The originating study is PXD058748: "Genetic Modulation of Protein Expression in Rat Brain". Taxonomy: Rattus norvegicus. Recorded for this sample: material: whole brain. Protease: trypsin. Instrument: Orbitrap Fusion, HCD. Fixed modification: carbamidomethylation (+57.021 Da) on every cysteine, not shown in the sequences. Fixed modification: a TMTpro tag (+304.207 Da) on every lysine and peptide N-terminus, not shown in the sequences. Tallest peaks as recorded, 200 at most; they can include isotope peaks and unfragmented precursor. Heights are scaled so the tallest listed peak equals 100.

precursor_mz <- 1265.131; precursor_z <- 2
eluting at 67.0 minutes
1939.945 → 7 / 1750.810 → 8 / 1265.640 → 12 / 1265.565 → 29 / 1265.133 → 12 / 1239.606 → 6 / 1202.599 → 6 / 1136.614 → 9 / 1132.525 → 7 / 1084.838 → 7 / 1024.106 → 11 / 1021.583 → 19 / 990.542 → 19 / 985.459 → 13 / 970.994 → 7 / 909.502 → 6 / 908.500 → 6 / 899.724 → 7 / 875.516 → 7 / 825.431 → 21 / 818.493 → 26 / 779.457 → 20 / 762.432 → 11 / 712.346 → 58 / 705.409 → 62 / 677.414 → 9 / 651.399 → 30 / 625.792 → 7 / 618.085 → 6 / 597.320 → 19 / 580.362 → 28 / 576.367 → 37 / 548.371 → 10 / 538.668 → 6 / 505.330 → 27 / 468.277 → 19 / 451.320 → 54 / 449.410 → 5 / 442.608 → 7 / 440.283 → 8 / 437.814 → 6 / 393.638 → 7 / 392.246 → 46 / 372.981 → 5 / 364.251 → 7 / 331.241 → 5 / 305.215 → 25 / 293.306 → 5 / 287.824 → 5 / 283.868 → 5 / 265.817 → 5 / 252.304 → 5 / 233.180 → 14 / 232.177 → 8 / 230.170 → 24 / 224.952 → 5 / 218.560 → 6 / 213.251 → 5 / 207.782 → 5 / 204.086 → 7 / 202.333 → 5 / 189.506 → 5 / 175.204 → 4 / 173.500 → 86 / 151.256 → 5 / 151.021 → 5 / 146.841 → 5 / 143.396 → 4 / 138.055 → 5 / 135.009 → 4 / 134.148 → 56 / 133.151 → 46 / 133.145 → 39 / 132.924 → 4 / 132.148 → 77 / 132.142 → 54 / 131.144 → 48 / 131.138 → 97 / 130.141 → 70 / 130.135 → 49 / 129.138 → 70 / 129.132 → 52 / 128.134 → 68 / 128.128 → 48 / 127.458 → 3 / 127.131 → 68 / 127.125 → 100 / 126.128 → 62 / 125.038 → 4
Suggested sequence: SLAELGDCNEDLEQAEK
ID confidence: near certain, 99%
Competing matches: -
PTMs: only the fixed ones
Molecular formula: C93[13C]14H175N23[15N]4O40S
Intensity explained: 74%
Fragment matches: 126.128 is reporter ion; 127.125 is reporter ion; 127.131 is reporter ion; 128.128 is reporter ion; 128.134 is reporter ion; 129.132 is reporter ion; 129.138 is reporter ion; 130.135 is reporter ion; 130.141 is reporter ion; 131.138 is reporter ion; 131.144 is reporter ion; 132.142 is reporter ion; 132.148 is reporter ion; 133.145 is reporter ion; 133.151 is reporter ion; 134.148 is reporter ion; 305.215 is intact tag; 364.251 is a1; 392.246 is b1; 451.320 is y1; 505.330 is b2; 548.371 is a3; 576.367 is b3; 580.362 is y2; 651.399 is y3; 677.414 is a4; 705.409 is b4; 762.432 is y4-17; 779.457 is y4; 818.493 is b5; 875.516 is b6; 908.500 is y5; 909.502 is y5 13C; 990.542 is b7; 1021.583 is y6; 1136.614 is y7; 1265.133 is precursor^2; 1265.640 is precursor^2 13C; 1750.810 is b13